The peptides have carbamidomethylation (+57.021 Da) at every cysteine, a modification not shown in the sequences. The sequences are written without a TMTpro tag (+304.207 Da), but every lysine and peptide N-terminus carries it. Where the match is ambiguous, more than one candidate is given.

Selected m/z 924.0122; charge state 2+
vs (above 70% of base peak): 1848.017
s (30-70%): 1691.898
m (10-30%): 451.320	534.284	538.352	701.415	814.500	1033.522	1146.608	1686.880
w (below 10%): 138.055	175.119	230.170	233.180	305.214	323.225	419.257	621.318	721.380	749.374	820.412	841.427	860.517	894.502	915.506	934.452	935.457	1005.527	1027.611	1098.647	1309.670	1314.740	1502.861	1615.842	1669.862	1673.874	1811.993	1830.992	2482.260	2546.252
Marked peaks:
305.214  whole tag
419.257  b1+
451.320  y1+
534.284  b2+
538.352  y2+
621.318  b3+
701.415  y3+
721.380  a4+
749.374  b4+
814.500  y4+
820.412  b5+
915.506  precursor-NH3++
934.452  b7+
1005.527  a8+
1027.611  y7+
1033.522  b8+
1098.647  y8+
1146.608  b9+
1309.670  b10+
Best candidate: NDSQAGGVLYSK
Probability: 0.99
Other possibilities: none
Mods: only the fixed ones
Calculated mass: 1846.0082 Da
Bond coverage: 10 of 11
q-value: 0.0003
From protein: Cytokine receptor-like factor 3 (CRLF3, A0A9F2N6W2)
Location: 292-303
Taxon: Python bivittatus
Measured neutral mass: 1846.010 Da
Residues the ladder does not order: none

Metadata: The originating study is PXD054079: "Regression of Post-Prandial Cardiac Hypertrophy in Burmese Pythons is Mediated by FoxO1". Sample source (organism): Python bivittatus. Conditions of this sample: material: heart ventricle tissue; mixed: pooled feeding timepoints (TMT multiplex). Proteins were cut into peptides with trypsin. The instrument in this experiment was Q Exactive HF-X. These are deconvoluted peaks, so an ion of higher charge, the precursor included, can appear at its 1+ m/z.